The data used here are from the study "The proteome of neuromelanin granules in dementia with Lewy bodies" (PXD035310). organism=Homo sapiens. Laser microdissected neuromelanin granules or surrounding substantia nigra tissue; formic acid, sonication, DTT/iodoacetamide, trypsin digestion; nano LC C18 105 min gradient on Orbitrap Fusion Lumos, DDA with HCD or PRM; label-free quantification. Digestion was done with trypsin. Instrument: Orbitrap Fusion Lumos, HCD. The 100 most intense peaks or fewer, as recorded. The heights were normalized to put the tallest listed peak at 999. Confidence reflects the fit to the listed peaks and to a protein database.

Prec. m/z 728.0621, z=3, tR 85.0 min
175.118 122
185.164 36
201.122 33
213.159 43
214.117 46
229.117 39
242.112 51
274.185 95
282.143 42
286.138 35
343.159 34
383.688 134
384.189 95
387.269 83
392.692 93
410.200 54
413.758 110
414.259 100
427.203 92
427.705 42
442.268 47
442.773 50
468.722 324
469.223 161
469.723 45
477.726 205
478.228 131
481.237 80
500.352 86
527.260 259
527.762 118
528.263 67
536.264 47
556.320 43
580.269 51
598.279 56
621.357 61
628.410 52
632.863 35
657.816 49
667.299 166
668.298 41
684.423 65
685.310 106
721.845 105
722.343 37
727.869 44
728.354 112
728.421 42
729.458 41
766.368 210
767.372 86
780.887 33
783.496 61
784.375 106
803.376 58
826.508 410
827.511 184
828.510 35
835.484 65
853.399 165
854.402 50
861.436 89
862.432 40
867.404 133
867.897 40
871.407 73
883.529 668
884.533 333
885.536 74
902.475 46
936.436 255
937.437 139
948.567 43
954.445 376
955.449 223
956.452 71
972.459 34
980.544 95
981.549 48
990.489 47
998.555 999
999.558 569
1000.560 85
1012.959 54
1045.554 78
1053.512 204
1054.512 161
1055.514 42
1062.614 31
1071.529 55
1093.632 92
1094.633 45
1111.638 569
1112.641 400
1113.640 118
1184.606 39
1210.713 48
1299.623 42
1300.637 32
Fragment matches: no assignments
Putative IDs: no peptide assigned